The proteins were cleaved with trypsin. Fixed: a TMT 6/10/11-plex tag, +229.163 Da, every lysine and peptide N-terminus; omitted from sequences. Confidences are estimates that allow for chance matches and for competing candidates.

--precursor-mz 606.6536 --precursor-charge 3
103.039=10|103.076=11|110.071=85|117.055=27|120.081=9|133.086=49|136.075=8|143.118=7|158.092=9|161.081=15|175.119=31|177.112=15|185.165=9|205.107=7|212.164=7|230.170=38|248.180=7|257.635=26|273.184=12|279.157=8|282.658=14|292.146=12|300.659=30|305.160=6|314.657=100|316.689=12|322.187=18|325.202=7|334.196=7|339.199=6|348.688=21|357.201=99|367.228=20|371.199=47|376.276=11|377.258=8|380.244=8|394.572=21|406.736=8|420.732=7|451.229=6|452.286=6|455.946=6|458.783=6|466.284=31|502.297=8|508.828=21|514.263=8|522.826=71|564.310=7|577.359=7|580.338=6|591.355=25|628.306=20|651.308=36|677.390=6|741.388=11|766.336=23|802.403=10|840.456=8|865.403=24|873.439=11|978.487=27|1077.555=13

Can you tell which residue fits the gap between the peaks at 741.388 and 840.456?
The distance between the peaks is 99.068, which fits the residue mass of valine (V), 99.068.

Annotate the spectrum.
{"175.119": "y1", "322.187": "y2", "451.229": "y3", "651.308": "y5", "766.336": "y6", "865.403": "y7", "978.487": "y8", "1077.555": "y9", "367.228": "b1", "514.263": "b2", "257.635": "b2²⁺", "628.306": "b3", "314.657": "b3²⁺", "741.388": "b4", "371.199": "b4²⁺", "840.456": "b5", "420.732": "b5²⁺", "158.092": "y1-NH3", "305.160": "y2-NH3", "564.310": "b3-CH4SO", "677.390": "b4-CH4SO", "110.071": "immonium H", "120.081": "immonium F", "230.170": "whole tag"}

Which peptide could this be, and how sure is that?
HM[+15.9949]NIVLVDAEEFR 0.99